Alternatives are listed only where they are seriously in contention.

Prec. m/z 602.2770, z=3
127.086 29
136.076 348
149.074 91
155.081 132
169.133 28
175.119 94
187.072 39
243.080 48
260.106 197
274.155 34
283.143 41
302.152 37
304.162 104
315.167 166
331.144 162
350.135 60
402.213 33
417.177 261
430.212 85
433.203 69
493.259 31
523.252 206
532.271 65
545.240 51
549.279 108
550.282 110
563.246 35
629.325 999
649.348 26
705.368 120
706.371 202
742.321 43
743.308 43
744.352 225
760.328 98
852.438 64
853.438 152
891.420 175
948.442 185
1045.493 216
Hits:
1) MQAVDTNPGFDPVEER	confident, 99%
Mods: none; Chemical formula: C76H117N21O28S; Protein: Uracil-xanthine permease (Pden_3917, A1B8Y9); Species: Paracoccus denitrificans; Measured neutral mass: 1803.809 Da; Stretches of unproven order: M1-Q2, T6-N7
Fragment annotation: {"175.119": "y1", "304.162": "y2", "433.203": "y3", "532.271": "y4", "629.325": "y5", "315.167": "y5++", "744.352": "y6", "891.420": "y7", "948.442": "y8", "1045.493": "y9", "523.252": "y9++", "260.106": "b2", "331.144": "b3", "430.212": "b4", "545.240": "b5", "760.328": "b7", "243.080": "b2-NH3", "742.321": "b7-H2O", "743.308": "b7-NH3", "127.086": "int. PG-CO", "155.081": "int. PG", "302.152": "int. PGF", "417.177": "int. PGFD"}
Looks chimeric with: DAYFGVGPGYR, charge 2, m/z 601.28; its peaks: b2 187.072, b3 350.135, y5 549.279, y7 705.368, y8 852.438

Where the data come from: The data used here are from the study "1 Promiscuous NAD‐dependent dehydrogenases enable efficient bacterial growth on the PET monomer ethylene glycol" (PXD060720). The biological source of the sample is Paracoccus denitrificans SD1. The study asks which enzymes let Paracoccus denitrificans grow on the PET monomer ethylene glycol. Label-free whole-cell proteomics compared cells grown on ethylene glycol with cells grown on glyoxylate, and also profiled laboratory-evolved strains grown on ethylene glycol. Sample conditions: material: cells. Protease used: trypsin. How were the spectra acquired? On Orbitrap Exploris 480, using HCD.